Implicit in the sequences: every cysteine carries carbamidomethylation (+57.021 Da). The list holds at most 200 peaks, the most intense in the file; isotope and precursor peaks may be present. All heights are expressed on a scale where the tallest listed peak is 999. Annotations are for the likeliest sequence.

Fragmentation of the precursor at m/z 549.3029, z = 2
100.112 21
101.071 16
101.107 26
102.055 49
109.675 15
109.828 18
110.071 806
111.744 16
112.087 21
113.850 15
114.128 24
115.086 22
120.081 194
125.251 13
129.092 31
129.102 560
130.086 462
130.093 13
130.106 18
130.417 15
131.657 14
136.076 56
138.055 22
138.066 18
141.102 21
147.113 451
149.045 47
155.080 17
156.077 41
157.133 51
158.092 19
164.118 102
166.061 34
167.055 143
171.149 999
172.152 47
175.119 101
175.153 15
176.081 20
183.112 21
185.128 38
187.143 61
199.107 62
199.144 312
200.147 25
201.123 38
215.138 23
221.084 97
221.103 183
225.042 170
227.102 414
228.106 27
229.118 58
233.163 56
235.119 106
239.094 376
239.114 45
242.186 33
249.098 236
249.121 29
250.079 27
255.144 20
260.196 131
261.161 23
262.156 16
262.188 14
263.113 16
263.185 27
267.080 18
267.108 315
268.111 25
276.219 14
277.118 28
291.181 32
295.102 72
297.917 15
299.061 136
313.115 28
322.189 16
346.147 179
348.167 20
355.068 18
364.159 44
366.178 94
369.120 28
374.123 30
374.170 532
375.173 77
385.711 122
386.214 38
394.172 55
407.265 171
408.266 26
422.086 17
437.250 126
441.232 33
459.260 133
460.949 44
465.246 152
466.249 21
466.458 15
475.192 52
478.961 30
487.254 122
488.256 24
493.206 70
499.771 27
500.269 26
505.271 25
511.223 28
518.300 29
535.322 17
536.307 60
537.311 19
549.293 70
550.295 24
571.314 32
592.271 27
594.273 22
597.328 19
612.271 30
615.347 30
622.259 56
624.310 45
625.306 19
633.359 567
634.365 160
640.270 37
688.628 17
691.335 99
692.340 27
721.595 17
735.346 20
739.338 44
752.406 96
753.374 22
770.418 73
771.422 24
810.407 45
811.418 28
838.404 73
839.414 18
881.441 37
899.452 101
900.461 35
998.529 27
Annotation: 147.113: y(1) +K, 260.196: y(2) +L, 407.265: y(3) +F, 536.307: y(4) +E, 633.359: y(5) +P, 770.418: y(6) +H, 385.711: y(6)++, 899.452: y(7) +E, 998.529: y(8) +V, 499.771: y(8)++, 199.144: b(2) +VV, 465.246: b(4) +EH, 691.335: b(6) +PE, 838.404: b(7) +F, 129.102: y(1)-H2O, 130.086: y(1)-NH3, 242.186: y(2)-H2O, 518.300: y(4)-H2O, 615.347: y(5)-H2O, 752.406: y(6)-H2O, 441.232: y(7)-H2O++, 171.149: a(2), 437.250: a(4), 810.407: a(7), 199.107: internal PE-CO, 201.123: internal VE-CO, 227.102: internal PE, 229.118: internal VE, 233.163: internal FL-CO, 235.119: internal HP, 239.114: internal EH-CO, 249.098: internal EH-H2O, 249.121: internal EF-CO, 261.161: internal FL, 267.108: internal EH, 277.118: internal EF, 348.167: internal VEH-H2O, 364.159: internal EHP, 366.178: internal VEH, 374.170: internal PEF, 487.254: internal PEFL, 493.206: internal EHPE, 101.107: imm K, 102.055: imm E, 110.071: imm H, 120.081: imm F, 130.106: y(1)-H2O isotope, 172.152: a(2) isotope, 200.147: b(2) isotope, 228.106: internal PE isotope, 268.111: internal EH isotope, 375.173: internal PEF isotope, 386.214: y(6)++ isotope, 408.266: y(3) isotope, 466.249: b(4) isotope, 488.256: internal PEFL isotope, 500.269: y(8)++ isotope, 537.311: y(4) isotope, 634.365: y(5) isotope, 692.340: b(6) isotope, 771.422: y(6) isotope, 811.418: a(7) isotope, 839.414: b(7) isotope, 900.461: y(7) isotope
Suggested sequence: VVEHPEFLK (near certain)
Calculated mass: 1096.5917 Da
Share of listed intensity explained: 71%
Measured neutral mass: 1096.591 Da
Order taken from the database: none

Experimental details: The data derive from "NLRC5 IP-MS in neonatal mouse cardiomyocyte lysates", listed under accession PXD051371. Derived from Mus musculus. The protease used was trypsin. Acquisition: HCD on Q Exactive HF.